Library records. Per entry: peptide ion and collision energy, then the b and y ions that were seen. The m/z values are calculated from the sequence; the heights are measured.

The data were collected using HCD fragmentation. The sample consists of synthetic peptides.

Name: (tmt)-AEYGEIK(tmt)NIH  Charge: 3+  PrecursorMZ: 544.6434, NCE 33
156.077 81 y(1)
269.161 9 y(2)
301.207 2 b(1)
370.734 5 y(4)++
383.204 5 y(3)
427.276 6 y(5)++
430.250 9 b(2)
593.313 6 b(3)
601.840 2 y(8)++
625.363 37 b(7)++
650.335 8 b(4)
682.385 100 b(8)++
738.927 57 b(9)++
740.462 4 y(4)
779.377 20 b(5)
892.461 2 b(6)

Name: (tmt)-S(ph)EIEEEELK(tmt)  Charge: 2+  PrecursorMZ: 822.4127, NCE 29
376.276 100 y(1)
397.169 47 b(1)
489.360 68 y(2)
526.211 13 b(2)
618.402 35 y(3)
639.295 35 b(3)
747.445 41 y(4)
768.338 22 b(4)
876.488 46 y(5)
897.380 15 b(5)
1005.530 46 y(6)
1026.423 11 b(6)
1118.614 25 y(7)
1155.466 14 b(7)
1247.657 31 y(8)
1268.550 8 b(8)

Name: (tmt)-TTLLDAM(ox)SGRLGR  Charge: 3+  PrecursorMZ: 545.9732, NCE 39
175.119 30 y(1)
232.140 12 y(2)
279.677 35 y(5)++
323.193 21 y(6)++
331.218 19 b(1)
345.224 19 y(3)
432.229 23 y(8)++
432.266 26 b(2)
501.326 5 y(4)
545.350 93 b(3)
558.347 5 y(5)
645.379 9 y(6)
646.348 2 b(10)++
653.351 5 y(12)++
658.434 23 b(4)
731.400 5 b(12)++
773.461 100 b(5)
844.498 14 b(6)

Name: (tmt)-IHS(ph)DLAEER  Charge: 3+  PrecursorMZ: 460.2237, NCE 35
175.119 54 y(1)
240.660 34 b(2)++
252.624 1 y(4)++
304.162 73 y(2)
309.166 1 y(5)++
324.159 7 b(3)++
343.254 53 b(1)
381.673 51 b(4)++
433.204 48 y(3)
438.215 3 b(5)++
480.313 17 b(2)
504.241 100 y(4)
617.325 37 y(5)
732.352 8 y(6)
762.339 3 b(4)

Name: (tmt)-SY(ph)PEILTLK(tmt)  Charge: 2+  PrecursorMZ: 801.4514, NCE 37
317.202 45 b(1)
376.276 100 y(1)
489.360 45 y(2)
560.232 49 b(2)
590.407 48 y(3)
703.492 40 y(4)
786.327 34 b(4)
816.576 13 y(5)
899.411 29 b(5)
945.618 6 y(6)
1012.495 31 b(6)
1042.671 55 y(7)

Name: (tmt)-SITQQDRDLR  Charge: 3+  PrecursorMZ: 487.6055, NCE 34
175.119 7 y(1)
280.169 7 y(4)++
288.203 72 y(2)
317.202 2 b(1)
403.230 1 y(3)
430.286 7 b(2)
529.793 3 b(7)++
531.334 5 b(3)
587.307 100 b(8)++
643.849 3 b(9)++
659.393 2 b(4)
902.478 2 b(6)

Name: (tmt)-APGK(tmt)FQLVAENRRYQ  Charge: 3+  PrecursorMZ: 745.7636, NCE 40
147.076 12 y(1)
301.207 100 b(1)
310.140 7 y(2)
311.675 2 y(4)++
368.696 17 y(5)++
398.260 2 b(2)
406.773 10 b(4)++
455.282 3 b(3)
466.241 21 y(3)
480.308 8 b(5)++
544.337 43 b(6)++
600.879 23 b(7)++
622.342 6 y(4)
650.413 16 b(8)++
685.932 8 b(9)++
736.385 11 y(5)
750.453 6 b(10)++
807.474 3 b(11)++
885.525 4 b(12)++
891.005 3 y(12)++
936.465 4 y(7)
968.042 27 y(14)++
1035.533 4 y(8)
1148.617 3 y(9)

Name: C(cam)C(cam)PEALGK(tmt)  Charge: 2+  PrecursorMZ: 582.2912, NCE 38
321.069 39 b(2)
376.276 17 y(1)
418.121 5 b(3)
422.260 20 y(6)++
433.297 87 y(2)
502.276 2 y(7)++
546.381 50 y(3)
547.164 3 b(4)
617.418 55 y(4)
618.201 4 b(5)
746.461 18 y(5)
843.514 100 y(6)

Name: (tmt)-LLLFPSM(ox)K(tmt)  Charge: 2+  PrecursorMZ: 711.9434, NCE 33
343.254 84 b(1)
354.202 5 y(4)++
376.276 17 y(1)
427.736 4 y(5)++
456.338 85 b(2)
523.311 3 y(2)
569.422 100 b(3)
610.343 3 y(3)
707.396 58 y(4)
716.491 80 b(4)
854.464 18 y(5)
900.576 2 b(6)
967.548 9 y(6)
1080.632 7 y(7)

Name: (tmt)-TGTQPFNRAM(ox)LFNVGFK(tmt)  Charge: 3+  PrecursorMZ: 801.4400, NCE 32
331.218 35 b(1)
376.276 72 y(1)
388.239 13 b(2)
489.287 20 b(3)
523.344 24 y(2)
566.309 41 b(8)++
580.366 100 y(3)
601.828 18 b(9)++
617.346 78 b(4)
636.355 7 y(9)++
675.345 13 b(10)++
679.434 40 y(4)
731.887 11 b(11)++
771.427 9 y(11)++
793.477 54 y(5)
805.422 11 b(12)++
862.443 28 b(13)++
893.487 35 y(13)++
911.977 16 b(14)++
940.545 30 y(6)
957.516 13 y(14)++
1014.022 13 b(16)++
1036.551 22 y(16)++
1053.629 11 y(7)

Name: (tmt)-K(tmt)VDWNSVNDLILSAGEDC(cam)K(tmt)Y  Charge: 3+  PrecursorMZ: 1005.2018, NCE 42
182.081 3 y(1)
294.218 5 b(1)++
343.752 3 b(2)++
401.265 100 b(3)++
494.305 11 b(4)++
539.339 14 y(2)
551.326 36 b(5)++
587.428 16 b(1)
594.843 44 b(6)++
644.377 15 b(7)++
686.497 6 b(2)
699.370 26 y(3)
701.398 15 b(8)++
758.912 82 b(9)++
801.523 29 b(3)
814.397 11 y(4)
815.454 6 b(10)++
943.439 4 y(5)
987.603 3 b(4)
1000.461 12 y(6)
1071.498 6 y(7)
1101.646 8 b(5)
1158.530 9 y(8)
1188.678 3 b(6)
1271.614 6 y(9)
1287.746 2 b(7)
1516.816 3 b(9)

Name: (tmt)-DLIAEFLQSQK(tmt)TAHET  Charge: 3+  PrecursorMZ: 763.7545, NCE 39
120.066 2 y(1)
345.197 30 b(1)
386.167 17 y(3)
457.204 3 y(4)
458.281 31 b(2)
558.252 3 y(5)
571.365 40 b(3)
642.402 42 b(4)
771.445 100 b(5)
866.506 10 b(11)++
915.510 8 y(6)
917.030 13 b(12)++
918.513 46 b(6)
952.548 10 b(13)++
1031.597 13 b(7)
1043.568 2 y(7)
1130.600 7 y(8)
1159.656 4 b(8)
1258.659 4 y(9)
1371.743 2 y(10)

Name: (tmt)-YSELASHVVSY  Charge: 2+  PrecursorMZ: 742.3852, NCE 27
269.113 4 y(2)
368.182 1 y(3)
509.264 86 b(7)++
558.798 100 b(8)++
604.309 2 y(5)
608.332 75 b(9)++
609.308 3 b(3)
651.848 30 b(10)++
691.341 2 y(6)
722.392 4 b(4)
793.429 11 b(5)
880.461 29 b(6)
1017.520 8 b(7)
1116.589 3 b(8)
1215.657 1 b(9)